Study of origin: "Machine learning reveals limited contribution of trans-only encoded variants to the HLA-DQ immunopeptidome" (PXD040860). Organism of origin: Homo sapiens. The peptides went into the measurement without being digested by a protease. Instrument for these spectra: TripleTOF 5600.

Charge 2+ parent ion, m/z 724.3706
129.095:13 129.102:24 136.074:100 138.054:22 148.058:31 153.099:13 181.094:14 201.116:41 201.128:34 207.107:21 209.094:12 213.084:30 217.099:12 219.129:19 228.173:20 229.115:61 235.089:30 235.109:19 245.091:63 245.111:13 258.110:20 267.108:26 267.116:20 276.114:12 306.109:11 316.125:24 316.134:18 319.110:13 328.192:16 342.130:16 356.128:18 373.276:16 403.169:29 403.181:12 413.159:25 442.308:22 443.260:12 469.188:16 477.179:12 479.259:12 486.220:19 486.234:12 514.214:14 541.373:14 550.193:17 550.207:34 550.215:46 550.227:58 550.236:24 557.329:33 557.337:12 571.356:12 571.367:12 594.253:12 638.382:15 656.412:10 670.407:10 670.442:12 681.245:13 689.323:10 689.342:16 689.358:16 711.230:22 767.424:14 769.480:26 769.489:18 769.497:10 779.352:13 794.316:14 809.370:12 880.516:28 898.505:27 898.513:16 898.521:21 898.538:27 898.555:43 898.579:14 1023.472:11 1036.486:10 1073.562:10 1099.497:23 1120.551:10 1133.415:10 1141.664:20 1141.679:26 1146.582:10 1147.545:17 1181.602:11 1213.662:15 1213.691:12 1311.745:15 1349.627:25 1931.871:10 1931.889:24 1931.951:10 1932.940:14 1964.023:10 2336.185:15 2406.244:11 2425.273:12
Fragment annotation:
- 148.058: y1
- 201.128: a2
- 229.115: b2
- 235.089: y2
- 328.192: b3
- 486.220: y5-CH4SO
- 550.215: y5
- 557.329: b5
- 638.382: b6-H2O
- 656.412: b6
- 769.480: b7
- 880.516: b8-H2O
- 898.521: b8
- 1120.551: y10
- 1213.662: b11
Call: DIVKTVIEPM[Oxidation]ASE
Reliability: near certain
PTMs: oxidation on M10 | Elemental formula: C62H106N14O23S | Error: -0.7 ppm | Explained intensity: 20% | Protein match: Plasma membrane calcium-transporting ATPase 1 (ATP2B1, P20020) | Protein positions: 631-643 | Taxon: Homo sapiens | Observed mass: 1446.727 Da | Residues the ladder does not order: D1-I2, K4-T5, P9-A11